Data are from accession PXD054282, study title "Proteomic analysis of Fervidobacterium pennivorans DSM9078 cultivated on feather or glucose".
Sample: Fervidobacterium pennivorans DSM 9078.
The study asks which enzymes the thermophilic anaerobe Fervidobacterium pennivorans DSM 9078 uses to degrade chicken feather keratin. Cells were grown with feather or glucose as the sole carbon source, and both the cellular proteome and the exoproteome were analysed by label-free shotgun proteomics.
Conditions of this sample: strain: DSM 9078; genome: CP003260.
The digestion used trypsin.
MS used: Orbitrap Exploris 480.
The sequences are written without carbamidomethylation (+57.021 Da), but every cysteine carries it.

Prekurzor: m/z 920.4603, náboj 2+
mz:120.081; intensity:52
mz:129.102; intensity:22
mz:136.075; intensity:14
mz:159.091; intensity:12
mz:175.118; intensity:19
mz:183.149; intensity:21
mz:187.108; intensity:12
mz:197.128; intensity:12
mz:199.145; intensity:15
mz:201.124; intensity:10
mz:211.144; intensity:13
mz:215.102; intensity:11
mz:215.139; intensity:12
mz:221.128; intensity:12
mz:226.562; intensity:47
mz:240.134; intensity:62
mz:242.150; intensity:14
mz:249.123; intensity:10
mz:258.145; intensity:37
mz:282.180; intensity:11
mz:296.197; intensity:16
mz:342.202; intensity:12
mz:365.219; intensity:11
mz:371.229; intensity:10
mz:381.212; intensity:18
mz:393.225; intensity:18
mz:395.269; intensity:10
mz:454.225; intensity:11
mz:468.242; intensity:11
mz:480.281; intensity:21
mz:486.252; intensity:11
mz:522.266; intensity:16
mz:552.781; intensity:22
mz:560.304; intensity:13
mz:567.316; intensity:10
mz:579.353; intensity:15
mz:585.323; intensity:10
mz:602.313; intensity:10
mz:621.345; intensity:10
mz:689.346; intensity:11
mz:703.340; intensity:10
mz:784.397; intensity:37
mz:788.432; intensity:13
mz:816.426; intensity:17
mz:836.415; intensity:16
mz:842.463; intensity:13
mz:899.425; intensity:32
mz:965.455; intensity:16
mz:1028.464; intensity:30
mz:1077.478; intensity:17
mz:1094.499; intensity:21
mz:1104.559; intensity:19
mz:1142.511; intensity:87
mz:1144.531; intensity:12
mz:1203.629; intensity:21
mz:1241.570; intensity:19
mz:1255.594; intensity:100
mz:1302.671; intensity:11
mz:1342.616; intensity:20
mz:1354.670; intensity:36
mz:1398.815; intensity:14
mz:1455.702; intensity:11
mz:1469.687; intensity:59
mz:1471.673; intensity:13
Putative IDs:
  GSLLDVLNEDYVEFAR, 0.99
Chemical formula: C82H126N20O28
Error: +0.5 ppm
Intensity explained: 53%
Source protein: ABC-type dipeptide/oligopeptide/nickel transport system, permease component (Ferpe_1838, H9UEE6)
Organism: Fervidobacterium pennivorans
Order not fixed by the main ion series: G1-L3, Y11-V12, F14-A15
Assigned peaks:
  175.118 y1
  393.225 y3
  522.266 y4
  784.397 y6
  899.425 y7
  1028.464 y8
  1142.511 y9
  1255.594 y10
  1354.670 y11
  1469.687 y12
  258.145 b3
  371.229 b4
  486.252 b5
  585.323 b6
  240.134 b3-H2O
  468.242 b5-H2O
  567.316 b6-H2O
  187.108 internal DV-CO
  201.124 internal SL
  215.102 internal DV
  342.202 internal LLD
  120.081 immonium F
  136.075 immonium Y